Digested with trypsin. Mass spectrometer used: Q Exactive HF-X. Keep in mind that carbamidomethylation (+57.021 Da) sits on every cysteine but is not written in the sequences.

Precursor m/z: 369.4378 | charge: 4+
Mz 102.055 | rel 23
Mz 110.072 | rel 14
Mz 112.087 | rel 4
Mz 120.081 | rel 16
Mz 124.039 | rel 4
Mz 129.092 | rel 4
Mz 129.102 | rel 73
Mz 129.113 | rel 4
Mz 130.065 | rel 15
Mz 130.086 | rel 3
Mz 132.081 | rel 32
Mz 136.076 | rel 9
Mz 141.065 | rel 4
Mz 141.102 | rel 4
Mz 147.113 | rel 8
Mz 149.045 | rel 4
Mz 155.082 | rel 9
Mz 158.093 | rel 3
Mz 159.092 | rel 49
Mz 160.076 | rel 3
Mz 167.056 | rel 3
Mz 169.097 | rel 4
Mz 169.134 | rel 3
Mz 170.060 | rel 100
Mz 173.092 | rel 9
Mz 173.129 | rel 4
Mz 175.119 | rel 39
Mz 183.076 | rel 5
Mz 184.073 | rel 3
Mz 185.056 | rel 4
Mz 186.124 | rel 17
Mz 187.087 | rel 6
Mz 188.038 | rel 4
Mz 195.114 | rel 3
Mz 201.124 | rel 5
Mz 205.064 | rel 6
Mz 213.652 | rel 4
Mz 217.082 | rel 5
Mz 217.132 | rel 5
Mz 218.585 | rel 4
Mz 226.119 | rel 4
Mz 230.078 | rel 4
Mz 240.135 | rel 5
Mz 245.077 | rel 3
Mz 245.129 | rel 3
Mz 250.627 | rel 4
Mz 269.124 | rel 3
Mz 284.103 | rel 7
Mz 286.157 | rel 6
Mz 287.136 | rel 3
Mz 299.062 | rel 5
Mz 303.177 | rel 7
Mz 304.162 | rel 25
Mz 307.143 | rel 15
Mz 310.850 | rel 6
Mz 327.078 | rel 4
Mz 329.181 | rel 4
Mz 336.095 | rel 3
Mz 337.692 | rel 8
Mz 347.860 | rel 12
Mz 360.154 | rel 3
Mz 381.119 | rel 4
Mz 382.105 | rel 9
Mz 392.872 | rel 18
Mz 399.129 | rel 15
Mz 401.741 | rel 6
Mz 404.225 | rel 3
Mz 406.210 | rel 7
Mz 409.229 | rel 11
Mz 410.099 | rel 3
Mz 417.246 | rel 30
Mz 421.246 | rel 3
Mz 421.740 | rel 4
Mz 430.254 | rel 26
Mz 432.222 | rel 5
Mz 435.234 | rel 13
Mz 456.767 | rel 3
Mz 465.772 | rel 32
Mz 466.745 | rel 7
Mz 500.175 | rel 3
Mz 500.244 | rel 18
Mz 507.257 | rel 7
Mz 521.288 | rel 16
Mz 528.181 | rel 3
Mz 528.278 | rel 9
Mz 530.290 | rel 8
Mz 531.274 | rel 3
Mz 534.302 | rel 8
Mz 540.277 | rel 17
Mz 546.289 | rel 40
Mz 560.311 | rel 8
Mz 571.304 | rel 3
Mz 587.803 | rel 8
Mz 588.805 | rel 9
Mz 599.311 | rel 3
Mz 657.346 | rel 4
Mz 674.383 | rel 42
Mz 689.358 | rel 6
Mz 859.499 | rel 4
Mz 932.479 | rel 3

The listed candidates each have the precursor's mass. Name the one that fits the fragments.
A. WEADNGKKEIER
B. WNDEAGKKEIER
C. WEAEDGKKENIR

WNDEAGKKEIER, option B.

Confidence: secure, 99%
Labelled peaks:
159.092: imm(W)
674.383: y5
546.289: y4
175.119: y1
465.772: y8++
417.246: y3
430.254: y7++
304.162: y2
102.055: imm(E)
521.288: y9-H2O++
399.129: b3-NH3
528.278: y4-H2O
337.692: y5++
587.803: y10++
530.290: y9++
284.103: b2-NH3
310.850: y8+++
401.741: y6++
859.499: y7
329.181: y5-NH3++
112.087: imm(R-NH3)
129.113: imm(R)
421.740: y7-NH3++
456.767: y8-H2O++
158.093: y1-NH3
421.246: y7-H2O++
287.136: y2-NH3